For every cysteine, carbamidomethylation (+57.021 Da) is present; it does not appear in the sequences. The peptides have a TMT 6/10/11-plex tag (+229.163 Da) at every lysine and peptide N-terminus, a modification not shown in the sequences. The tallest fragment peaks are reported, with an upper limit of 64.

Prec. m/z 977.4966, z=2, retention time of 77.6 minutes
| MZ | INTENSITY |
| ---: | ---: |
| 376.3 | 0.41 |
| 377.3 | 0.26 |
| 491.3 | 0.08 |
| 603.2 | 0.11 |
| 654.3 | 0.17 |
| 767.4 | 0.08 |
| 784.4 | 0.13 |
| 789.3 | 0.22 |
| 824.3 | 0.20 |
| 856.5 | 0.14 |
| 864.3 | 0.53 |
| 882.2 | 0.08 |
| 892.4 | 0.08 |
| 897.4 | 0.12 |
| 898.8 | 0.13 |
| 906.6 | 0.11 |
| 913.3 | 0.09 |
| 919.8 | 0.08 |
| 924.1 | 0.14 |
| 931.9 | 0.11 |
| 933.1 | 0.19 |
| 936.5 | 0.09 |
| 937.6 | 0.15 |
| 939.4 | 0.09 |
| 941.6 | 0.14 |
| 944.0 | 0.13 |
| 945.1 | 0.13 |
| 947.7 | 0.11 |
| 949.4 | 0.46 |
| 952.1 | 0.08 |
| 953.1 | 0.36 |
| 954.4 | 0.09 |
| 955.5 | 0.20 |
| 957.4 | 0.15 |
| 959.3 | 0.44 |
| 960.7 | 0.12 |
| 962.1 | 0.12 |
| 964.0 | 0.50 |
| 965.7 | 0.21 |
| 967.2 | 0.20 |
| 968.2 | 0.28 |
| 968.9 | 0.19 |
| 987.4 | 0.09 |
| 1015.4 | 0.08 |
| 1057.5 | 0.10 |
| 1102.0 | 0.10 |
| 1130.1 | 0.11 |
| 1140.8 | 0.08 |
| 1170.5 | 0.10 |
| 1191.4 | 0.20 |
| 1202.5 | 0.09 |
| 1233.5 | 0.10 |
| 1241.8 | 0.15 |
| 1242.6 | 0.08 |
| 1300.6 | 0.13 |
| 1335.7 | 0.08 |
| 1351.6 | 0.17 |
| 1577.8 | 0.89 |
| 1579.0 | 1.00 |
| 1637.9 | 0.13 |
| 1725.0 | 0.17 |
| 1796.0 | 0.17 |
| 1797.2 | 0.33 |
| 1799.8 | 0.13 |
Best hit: FPECGFYGLYDK
Reliability: very high
Modifications: only the fixed ones
Calculated mass: 1952.9748 Da
Intensity explained: 35%
Bonds covered: 9 of 11
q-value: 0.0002
Precursor neutral mass: 1952.979 Da
Stretches of unproven order: P2-E3, G5-F6
Fragment matches: 1579.0 b11 | 1577.8 y11 | 949.4 b6-H2O | 376.3 y1 | 789.3 y11²⁺ | 1191.4 y8 | 824.3 y5 | 654.3 y3 | 1351.6 y9 | 1300.6 b9 | 603.2 b3 | 987.4 y6 | 939.4 a6 | 767.4 y4 | 491.3 y2

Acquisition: Derived from Mus musculus. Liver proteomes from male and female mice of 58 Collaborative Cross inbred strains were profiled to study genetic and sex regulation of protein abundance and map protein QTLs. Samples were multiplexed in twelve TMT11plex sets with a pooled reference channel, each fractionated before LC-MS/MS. Conditions of this sample: material: liver; strain: Collaborative Cross inbred strains (mixed); mixed: 10 Collaborative Cross mice of both sexes plus pooled reference channel. The digestion used trypsin. Tandem mass spectra were obtained on Orbitrap Fusion Lumos by means of CID fragmentation. MS2 resolution: low (0.5 m/z tolerance).